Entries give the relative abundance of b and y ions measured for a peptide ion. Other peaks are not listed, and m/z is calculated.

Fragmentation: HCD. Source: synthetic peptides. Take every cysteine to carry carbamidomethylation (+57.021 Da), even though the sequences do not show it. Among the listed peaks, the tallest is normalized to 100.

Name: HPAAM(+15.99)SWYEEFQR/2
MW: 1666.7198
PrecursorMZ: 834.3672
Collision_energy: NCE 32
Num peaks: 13
175.119 16 y1
235.119 100 b2
377.193 8 b4
450.246 23 y3
579.289 7 y4
708.331 12 y5
765.838 26 y12²⁺
871.394 25 y6
1057.474 12 y7
1144.506 24 y8
1362.578 19 y10
1433.615 13 y11
1530.668 7 y12

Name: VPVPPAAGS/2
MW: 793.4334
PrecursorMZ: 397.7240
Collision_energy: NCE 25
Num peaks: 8
106.050 10 y1
163.071 14 y2
197.128 100 b2
296.197 18 b3
499.251 23 y6
561.340 34 b6
632.377 24 b7
689.398 10 b8

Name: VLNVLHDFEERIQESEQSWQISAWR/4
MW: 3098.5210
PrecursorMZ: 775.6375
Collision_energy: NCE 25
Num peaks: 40
175.119 7 y1
213.160 4 b2
260.137 1 y4²⁺
316.679 8 y5²⁺
327.203 3 b3
361.198 12 y2
380.709 7 y6²⁺
426.271 2 b4
432.235 20 y3
473.748 13 y7²⁺
517.264 3 y8²⁺
519.267 100 y4
539.355 1 b5
574.965 1 b14³⁺
581.294 2 y9²⁺
632.352 94 y5
646.990 4 b16³⁺
676.414 1 b6
676.852 2 b11²⁺
689.676 3 b17³⁺
718.687 16 b18³⁺
733.394 3 b12²⁺
760.410 77 y6
780.713 7 b19³⁺
791.441 2 b7
797.423 11 b13²⁺
823.400 5 b20³⁺
861.094 6 b21³⁺
861.944 14 b14²⁺
890.105 2 b22³⁺
905.460 10 b15²⁺
946.489 12 y7
963.130 2 y23³⁺
969.981 26 b16²⁺
1033.521 10 y8
1034.011 41 b17²⁺
1077.527 65 b18²⁺
1161.580 9 y9
1170.566 20 b19²⁺
1234.596 17 b20²⁺

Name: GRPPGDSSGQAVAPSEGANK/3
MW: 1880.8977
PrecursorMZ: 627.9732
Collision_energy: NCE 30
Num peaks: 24
147.113 12 y1
351.674 31 y7²⁺
377.678 7 b8²⁺
387.193 5 y8²⁺
389.214 6 y4
406.188 10 b9²⁺
470.218 39 b10²⁺
505.736 66 b11²⁺
555.270 22 b12²⁺
580.284 6 b6
590.789 7 b13²⁺
605.289 14 y6
667.316 20 b7
702.342 100 y7
754.348 8 b8
773.379 65 y8
811.369 13 b9
811.382 13 b18²⁺
872.447 29 y9
939.428 13 b10
943.484 18 y10
1010.465 25 b11
1109.533 9 b12
1180.571 7 b13

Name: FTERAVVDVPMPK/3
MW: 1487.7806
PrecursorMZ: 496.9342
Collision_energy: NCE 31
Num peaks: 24
147.113 9 y1
236.633 9 y4²⁺
244.166 100 y2
249.123 7 b2
267.637 2 b4²⁺
286.167 1 y5²⁺
303.156 1 b5²⁺
343.681 1 y6²⁺
352.690 4 b6²⁺
375.206 8 y3
459.738 5 b8²⁺
472.259 56 y4
534.267 5 b4
556.318 1 y10²⁺
571.327 18 y5
605.304 17 b5
620.840 17 y11²⁺
671.363 33 y12²⁺
686.354 24 y6
704.373 33 b6
785.423 10 y7
803.441 4 b7
918.468 47 b8
1017.536 6 b9

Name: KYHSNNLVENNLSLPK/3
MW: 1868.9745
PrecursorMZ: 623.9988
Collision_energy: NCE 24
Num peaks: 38
147.113 3 y1
244.166 33 y2
292.166 1 b2
315.653 1 b5²⁺
357.250 6 y3
372.675 14 b6²⁺
393.229 2 y7²⁺
429.217 100 b7²⁺
429.224 100 b3
444.282 13 y4
457.751 4 y8²⁺
478.751 65 b8²⁺
507.285 5 y9²⁺
516.257 1 b4
543.272 19 b9²⁺
557.366 8 y5
563.827 1 y10²⁺
600.294 5 b10²⁺
630.299 2 b5
657.315 9 b11²⁺
671.409 7 y6
713.857 7 b12²⁺
721.386 1 y13²⁺
744.342 11 b6
757.373 7 b13²⁺
785.452 26 y7
789.915 2 y14²⁺
813.915 9 b14²⁺
857.426 21 b7
862.442 1 b15²⁺
871.447 2 y15²⁺
914.494 80 y8
956.495 9 b8
1013.563 33 y9
1085.537 2 b9
1126.647 2 y10
1199.580 1 b10
1240.690 1 y11

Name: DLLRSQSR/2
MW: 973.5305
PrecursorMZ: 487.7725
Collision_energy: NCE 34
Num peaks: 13
175.119 38 y1
229.118 14 b2
262.151 5 y2
317.175 2 y5²⁺
342.202 2 b3
373.717 5 y6²⁺
390.210 4 y3
430.259 100 y7²⁺
477.242 18 y4
498.303 4 b4
585.336 1 b5
713.394 4 b6
800.426 4 b7

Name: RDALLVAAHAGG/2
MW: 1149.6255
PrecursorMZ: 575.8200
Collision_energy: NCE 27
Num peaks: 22
133.061 3 y2
204.098 4 y3
272.135 1 b2
334.708 1 b6²⁺
341.157 21 y4
370.227 12 b7²⁺
405.745 5 b8²⁺
412.194 7 y5
456.257 1 b4
474.275 100 b9²⁺
483.231 9 y6
509.793 99 b10²⁺
538.304 30 b11²⁺
569.341 5 b5
582.299 4 y7
668.409 12 b6
695.383 2 y8
739.446 14 b7
808.468 1 y9
810.483 64 b8
879.505 1 y10
947.542 4 b9